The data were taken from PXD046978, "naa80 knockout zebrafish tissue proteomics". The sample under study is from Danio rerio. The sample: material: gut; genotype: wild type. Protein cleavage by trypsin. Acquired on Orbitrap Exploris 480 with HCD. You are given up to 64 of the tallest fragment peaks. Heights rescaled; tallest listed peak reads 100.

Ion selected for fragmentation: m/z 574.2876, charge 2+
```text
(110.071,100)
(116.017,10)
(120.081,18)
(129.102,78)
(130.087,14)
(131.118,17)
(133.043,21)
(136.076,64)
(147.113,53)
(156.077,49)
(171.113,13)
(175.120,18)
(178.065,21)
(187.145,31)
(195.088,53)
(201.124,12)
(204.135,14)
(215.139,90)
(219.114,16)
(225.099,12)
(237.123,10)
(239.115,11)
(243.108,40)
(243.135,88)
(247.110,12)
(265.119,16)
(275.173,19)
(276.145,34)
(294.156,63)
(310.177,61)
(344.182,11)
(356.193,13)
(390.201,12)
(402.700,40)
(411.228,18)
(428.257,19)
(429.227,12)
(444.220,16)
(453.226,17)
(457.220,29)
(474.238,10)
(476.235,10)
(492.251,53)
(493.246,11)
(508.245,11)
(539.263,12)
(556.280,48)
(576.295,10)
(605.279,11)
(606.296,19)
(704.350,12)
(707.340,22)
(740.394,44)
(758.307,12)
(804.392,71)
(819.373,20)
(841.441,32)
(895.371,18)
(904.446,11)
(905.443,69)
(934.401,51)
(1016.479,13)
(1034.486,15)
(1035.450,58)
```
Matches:
#1 IETPTNPTM(+15.99)K	0.99
Mods: oxidation on M9
Elemental formula: C48H82N12O18S
Theoretical neutral mass: 1146.5591 Da
Precursor mass error: +1.4 ppm
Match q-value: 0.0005
Protein: Cystathionine gamma-lyase (cth, F1QPF7)
Residues: 158-167
Measured neutral mass: 1146.561 Da
Identified fragments:
```text
(110.071,100) ?
(116.017,10) ?
(120.081,18) ?
(129.102,78) y1-H2O+
(130.087,14) y1-NH3+
(131.118,17) ?
(133.043,21) ?
(136.076,64) ?
(147.113,53) y1+
(156.077,49) ?
(171.113,13) ?
(175.120,18) ?
(178.065,21) ?
(187.145,31) ?
(195.088,53) ?
(201.124,12) ?
(204.135,14) ?
(215.139,90) a2+
(219.114,16) ?
(225.099,12) ?
(237.123,10) ?
(239.115,11) ?
(243.108,40) ?
(243.135,88) b2+
(247.110,12) ?
(265.119,16) ?
(275.173,19) ?
(276.145,34) ?
(294.156,63) ?
(310.177,61) ?
(344.182,11) b3+
(356.193,13) ?
(390.201,12) ?
(402.700,40) y7++
(411.228,18) ?
(428.257,19) ?
(429.227,12) ?
(444.220,16) y8-H2O++
(453.226,17) y8++
(457.220,29) ?
(474.238,10) y4-H2O+
(476.235,10) ?
(492.251,53) y4+
(493.246,11) ?
(508.245,11) ?
(539.263,12) ?
(556.280,48) ?
(576.295,10) ?
(605.279,11) ?
(606.296,19) y5+
(704.350,12) ?
(707.340,22) y6+
(740.394,44) y7-CH4SO+
(758.307,12) ?
(804.392,71) y7+
(819.373,20) ?
(841.441,32) y8-CH4SO+
(895.371,18) ?
(904.446,11) ?
(905.443,69) y8+
(934.401,51) ?
(1016.479,13) y9-H2O+
(1034.486,15) y9+
(1035.450,58) ?
```